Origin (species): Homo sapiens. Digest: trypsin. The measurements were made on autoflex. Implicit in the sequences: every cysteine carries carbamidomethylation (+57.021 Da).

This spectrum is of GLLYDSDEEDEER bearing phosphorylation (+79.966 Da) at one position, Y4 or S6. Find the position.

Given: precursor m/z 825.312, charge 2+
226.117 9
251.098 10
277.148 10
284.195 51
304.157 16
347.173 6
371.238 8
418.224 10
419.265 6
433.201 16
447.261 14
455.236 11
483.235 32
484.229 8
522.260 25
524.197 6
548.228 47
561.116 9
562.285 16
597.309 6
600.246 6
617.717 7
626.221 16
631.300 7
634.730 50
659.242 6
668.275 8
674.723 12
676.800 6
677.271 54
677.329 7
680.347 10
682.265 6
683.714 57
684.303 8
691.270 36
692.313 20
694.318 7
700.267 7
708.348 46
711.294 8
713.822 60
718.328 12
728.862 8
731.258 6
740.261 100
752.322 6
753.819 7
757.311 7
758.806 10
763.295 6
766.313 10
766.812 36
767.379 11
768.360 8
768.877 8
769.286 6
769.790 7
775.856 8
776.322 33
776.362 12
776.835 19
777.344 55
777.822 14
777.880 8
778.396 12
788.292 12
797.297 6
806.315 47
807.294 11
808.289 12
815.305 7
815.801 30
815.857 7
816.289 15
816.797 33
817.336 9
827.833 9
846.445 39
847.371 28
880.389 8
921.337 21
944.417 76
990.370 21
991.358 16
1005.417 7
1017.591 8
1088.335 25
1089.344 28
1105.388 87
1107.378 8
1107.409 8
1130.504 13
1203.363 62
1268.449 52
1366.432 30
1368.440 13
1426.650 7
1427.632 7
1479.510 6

S6, not Y4, is consistent with b5 at 562.285, y8 at 1088.335 and y9 at 1203.363. The modification resides on S6; written in full, GLLYDS[Phospho]DEEDEER.

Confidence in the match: 99%
Assigned peaks:
284.195 → b3
304.157 → y2
419.265 → a4
433.201 → y3
447.261 → b4
548.228 → y4
562.285 → b5
631.300 → b6-H3PO4
634.730 → y10-H3PO4 2+
677.271 → y5
683.714 → y10 2+
691.270 → y11-H3PO4 2+
731.258 → y11-H2O 2+
740.261 → y11 2+
776.322 → precursor-H3PO4 2+
806.315 → y6
816.797 → precursor-NH3 2+
921.337 → y7
990.370 → y8-H3PO4
1088.335 → y8
1089.344 → y8 M+1
1105.388 → y9-H3PO4
1203.363 → y9
1268.449 → y10-H3PO4
1366.432 → y10
1479.510 → y11